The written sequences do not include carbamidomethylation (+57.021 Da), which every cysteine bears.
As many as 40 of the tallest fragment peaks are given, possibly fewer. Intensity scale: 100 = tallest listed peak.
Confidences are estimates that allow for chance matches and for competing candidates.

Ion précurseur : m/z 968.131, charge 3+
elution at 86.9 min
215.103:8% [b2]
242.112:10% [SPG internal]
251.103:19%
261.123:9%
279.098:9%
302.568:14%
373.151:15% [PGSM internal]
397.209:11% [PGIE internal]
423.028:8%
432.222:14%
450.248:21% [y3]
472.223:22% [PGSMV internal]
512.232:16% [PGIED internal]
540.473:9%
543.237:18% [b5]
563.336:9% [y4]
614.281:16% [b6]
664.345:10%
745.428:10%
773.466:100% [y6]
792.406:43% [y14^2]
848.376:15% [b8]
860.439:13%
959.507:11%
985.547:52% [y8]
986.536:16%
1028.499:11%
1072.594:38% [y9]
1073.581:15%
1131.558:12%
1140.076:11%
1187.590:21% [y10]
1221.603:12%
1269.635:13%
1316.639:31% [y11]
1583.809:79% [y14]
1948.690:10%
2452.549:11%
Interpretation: DVEQAAFSPGSMVPGIEDSPDPLLQFR (confidence 0.90)
Modified residues: none; Chemical formula: C128H196N32O43S; Calculated mass: 2901.3855 Da; Explained intensity: 69%; Bonds covered: 12 of 26; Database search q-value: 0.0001; Order not shown by the fragments: D1-V2, E3-A5, F7-S8, P9-V13, P14-I16, P20-D21, P22-L23, Q25-R27

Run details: In terms of species, the sample is from Aspergillus brasiliensis CBS 101740. Recorded for this sample: strain: CBS 101740; material: conidia; treatment: untreated control; dose: 0 J/cm2. The proteins underwent trypsin digestion. Run on Q Exactive HF.